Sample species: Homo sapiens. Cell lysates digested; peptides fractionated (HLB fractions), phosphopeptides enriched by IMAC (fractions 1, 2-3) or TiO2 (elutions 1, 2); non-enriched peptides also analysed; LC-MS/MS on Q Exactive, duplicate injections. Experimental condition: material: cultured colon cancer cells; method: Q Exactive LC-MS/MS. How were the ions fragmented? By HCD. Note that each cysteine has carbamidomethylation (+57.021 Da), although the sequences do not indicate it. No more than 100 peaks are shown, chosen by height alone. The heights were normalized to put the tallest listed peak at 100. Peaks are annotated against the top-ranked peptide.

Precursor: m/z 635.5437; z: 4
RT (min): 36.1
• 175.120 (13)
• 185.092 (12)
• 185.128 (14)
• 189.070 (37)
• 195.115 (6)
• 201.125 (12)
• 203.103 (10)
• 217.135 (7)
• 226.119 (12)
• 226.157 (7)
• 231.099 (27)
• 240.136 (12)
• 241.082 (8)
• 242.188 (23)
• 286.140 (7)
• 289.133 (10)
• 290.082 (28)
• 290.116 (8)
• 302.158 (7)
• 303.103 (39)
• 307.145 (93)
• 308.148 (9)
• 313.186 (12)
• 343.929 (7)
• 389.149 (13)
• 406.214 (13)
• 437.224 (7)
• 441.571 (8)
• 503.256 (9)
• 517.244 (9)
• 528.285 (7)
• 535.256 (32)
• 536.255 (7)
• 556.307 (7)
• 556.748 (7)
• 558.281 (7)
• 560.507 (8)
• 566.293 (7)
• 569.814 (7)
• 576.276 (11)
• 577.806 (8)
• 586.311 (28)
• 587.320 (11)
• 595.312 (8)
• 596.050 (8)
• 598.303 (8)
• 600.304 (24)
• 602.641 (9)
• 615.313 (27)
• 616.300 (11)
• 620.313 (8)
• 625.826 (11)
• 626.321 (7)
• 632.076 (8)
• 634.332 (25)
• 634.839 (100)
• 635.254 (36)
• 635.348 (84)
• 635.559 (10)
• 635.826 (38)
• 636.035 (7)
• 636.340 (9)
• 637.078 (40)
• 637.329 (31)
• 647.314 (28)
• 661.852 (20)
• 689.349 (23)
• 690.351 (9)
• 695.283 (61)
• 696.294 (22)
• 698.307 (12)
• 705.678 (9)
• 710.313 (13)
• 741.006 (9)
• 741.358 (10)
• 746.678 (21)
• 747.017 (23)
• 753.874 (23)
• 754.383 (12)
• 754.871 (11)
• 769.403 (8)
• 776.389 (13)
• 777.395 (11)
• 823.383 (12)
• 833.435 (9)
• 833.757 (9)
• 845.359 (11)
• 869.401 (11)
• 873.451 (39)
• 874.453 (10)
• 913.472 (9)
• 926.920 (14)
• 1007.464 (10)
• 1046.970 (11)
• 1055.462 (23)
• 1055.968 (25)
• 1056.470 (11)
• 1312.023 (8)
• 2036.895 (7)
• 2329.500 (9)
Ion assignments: [(307.145, "y2"), (695.283, "y5"), (189.070, "b2"), (535.256, "y4"), (1055.968, "y17^2+i"), (747.017, "y18^3+i"), (1055.462, "y17^2"), (753.874, "y12^2"), (746.678, "y18^3"), (710.313, "b12^2"), (389.149, "internal-CEV"), (406.214, "y3"), (823.383, "y6"), (313.186, "internal-PSK"), (1056.470, "y17^2+2i"), (289.133, "y2-H2O"), (1007.464, "y8"), (517.244, "y4-H2O"), (308.148, "y2+i"), (290.116, "y2-NH3"), (302.158, "b3"), (536.255, "y4+i")]
Leading candidate: GMLKEEDDDTERLPSKCEVCK
ID confidence: very strong, 99%
Modifications: only the fixed ones
Chemical formula: C102H171N29O40S3
Calculated monoisotopic mass: 2538.1400 Da
Precursor mass error: +2.2 ppm
Share of listed intensity explained: 28%
Cleavages seen: 11 of 20
Protein match: Protein canopy homolog 4 (CNPY4, Q8N129)
Measured neutral mass: 2538.146 Da